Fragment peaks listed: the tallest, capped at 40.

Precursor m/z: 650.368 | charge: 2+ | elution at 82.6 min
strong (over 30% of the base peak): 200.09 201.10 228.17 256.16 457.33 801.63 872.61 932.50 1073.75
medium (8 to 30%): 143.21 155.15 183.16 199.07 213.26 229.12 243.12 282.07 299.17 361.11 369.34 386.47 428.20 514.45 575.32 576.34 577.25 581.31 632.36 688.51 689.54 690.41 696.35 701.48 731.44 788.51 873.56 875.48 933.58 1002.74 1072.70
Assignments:
- y3 +GER, 361.11
- y5 +TL, 575.32
- y6 +I, 688.51
- y7 +L, 801.63
- y8 +A, 872.61
- y10 +AE, 1072.70
- b2 +NL, 228.17
- b3 +A, 299.17
- b4 +E, 428.20
- y4-17, 457.33
- b3-17, 282.07
- a2, 200.09
Assignment: NLAEALITLGER
Confidence: very high, 99%
Runners-up: nothing close
Mods: none | Bonds covered: 7 of 11 | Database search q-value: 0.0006 | Neutral mass: 1298.721 Da | Order not shown by the fragments: N1-L2, T8-L9, G10-R12

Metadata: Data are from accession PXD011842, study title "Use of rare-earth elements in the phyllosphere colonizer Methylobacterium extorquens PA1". The sample derives from Methylorubrum extorquens PA1. The sample: strain: PA1; material: bacterial cells. Digested with trypsin. The mass spectrometer used was Orbitrap Fusion, with HCD as the fragmentation method. MS2 resolution: low (0.5 m/z tolerance).